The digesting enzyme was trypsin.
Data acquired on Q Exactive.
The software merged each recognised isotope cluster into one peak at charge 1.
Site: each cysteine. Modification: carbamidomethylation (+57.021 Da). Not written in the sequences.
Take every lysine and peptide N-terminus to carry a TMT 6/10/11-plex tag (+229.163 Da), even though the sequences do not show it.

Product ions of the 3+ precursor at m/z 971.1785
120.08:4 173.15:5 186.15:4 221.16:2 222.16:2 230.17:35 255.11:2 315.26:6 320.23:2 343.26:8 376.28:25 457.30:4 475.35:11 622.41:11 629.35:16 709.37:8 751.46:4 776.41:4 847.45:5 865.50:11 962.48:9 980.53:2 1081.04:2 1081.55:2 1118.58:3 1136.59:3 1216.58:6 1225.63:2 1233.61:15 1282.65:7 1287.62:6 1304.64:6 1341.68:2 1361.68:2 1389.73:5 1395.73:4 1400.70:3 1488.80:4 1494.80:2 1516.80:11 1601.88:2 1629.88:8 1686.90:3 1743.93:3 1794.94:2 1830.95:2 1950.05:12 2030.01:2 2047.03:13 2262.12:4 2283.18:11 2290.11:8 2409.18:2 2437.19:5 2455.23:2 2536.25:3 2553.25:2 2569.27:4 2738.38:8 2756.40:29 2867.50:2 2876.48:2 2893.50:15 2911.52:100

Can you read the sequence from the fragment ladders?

The precursor at m/z 971.1785, charge 3+, has a neutral mass of 2910.514 Da.

y series | from C-terminus | start H2O + H+ (19.018):
y1 376.28: +357.26 = K(+229.16)
y2 475.35: +99.07 = V
y3 622.41: +147.06 = F
y4 751.46: +129.05 = E
y5 865.50: +114.04 = N
y6 980.53: +115.03 = D
y? 1225.63: +245.10 = a gap consistent with M + N
y? 1282.65: +57.02 = G
y? 1395.73: +113.08 = L/I
y? 1494.80: +99.07 = V
y? 1950.05: +455.25 = a stretch of undetermined residues
y? 2283.18: +333.13 = a gap consistent with F + W, or M(+15.99) + W
y? 2455.23: +172.05 = a gap consistent with D + G
y? 2569.27: +114.04 = N
Beyond the last y ion, up to the whole peptide (MH+): 342.25 = L/I with the terminal +229.16

b ladder as read from the N-terminus, with a proton (1.007) as the base:
b1 343.26: +342.25 = L/I with the terminal +229.16
b2 457.30: +114.04 = N
b4 629.35: +172.05 = a gap consistent with D + G
b5 776.41: +147.06 = F
b6 847.45: +71.04 = A
b7 962.48: +115.03 = D
b8 1118.58: +156.10 = R
b9 1233.61: +115.03 = D
b10 1304.64: +71.03 = A
b12 1516.80: +212.16 = a gap consistent with L/I + V
b13 1629.88: +113.08 = L/I
b14 1686.90: +57.02 = G
b15 1743.93: +57.03 = G
b16 1830.95: +87.02 = S
b18 2047.03: +216.08 = a gap consistent with D + T, or E + S
b20 2290.11: +243.08 = a gap consistent with D + Q, or E + N
b21 2437.19: +147.08 = F
b22 2536.25: +99.06 = V
MH+ less water exceeds the last b ion by 357.26, corresponding to K(+229.16)

b 1304.64 plus y 1494.80 differs from the neutral mass plus two protons by 113.09 = L/I
b 1830.95 plus y 980.53 differs from the neutral mass plus two protons by 101.05 = T

Partial sequence: LN[gap 172.05]FADRDALVLGGSTDNEFVK. Mass does not tell L from I, so L stands for either.

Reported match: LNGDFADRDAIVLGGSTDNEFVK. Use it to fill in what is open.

GD weighs 172.048, for the gap of 172.05.
Its calculated mass is 2910.513 Da, and the precursor gives 2910.514.

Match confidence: secure, 99%
Peak assignments: 376.28 = y(1) +K; 475.35 = y(2) +V; 622.41 = y(3) +F; 751.46 = y(4) +E; 865.50 = y(5) +N; 980.53 = y(6) +D; 1225.63 = y(9) +GST; 1282.65 = y(10) +G; 1395.73 = y(11) +L; 1494.80 = y(12) +V; 1950.05 = y(16); 2283.18 = y(19) +FAD; 2455.23 = y(21) +GD; 2569.27 = y(22) +N; 343.26 = b(1) +L; 457.30 = b(2) +N; 629.35 = b(4) +GD; 776.41 = b(5) +F; 847.45 = b(6) +A; 962.48 = b(7) +D; 1118.58 = b(8) +R; 1233.61 = b(9) +D; 1304.64 = b(10) +A; 709.37 = b(11)^2+ +I; 1516.80 = b(12) +V; 1629.88 = b(13) +L; 1686.90 = b(14) +G; 1743.93 = b(15) +G; 1830.95 = b(16) +S; 2047.03 = b(18) +TD; 1081.04 = b(19)^2+ +N; 2290.11 = b(20) +E; 2437.19 = b(21) +F; 2536.25 = b(22) +V; 1216.58 = b(9)-NH3; 1287.62 = b(10)-NH3; 1400.70 = b(11)-NH3; 2030.01 = b(18)-NH3; 315.26 = a(1); 1488.80 = a(12); 1601.88 = a(13); 2262.12 = a(20); 2409.18 = a(21); 2911.52 = p; 120.08 = imm. F; 230.17 = intact tag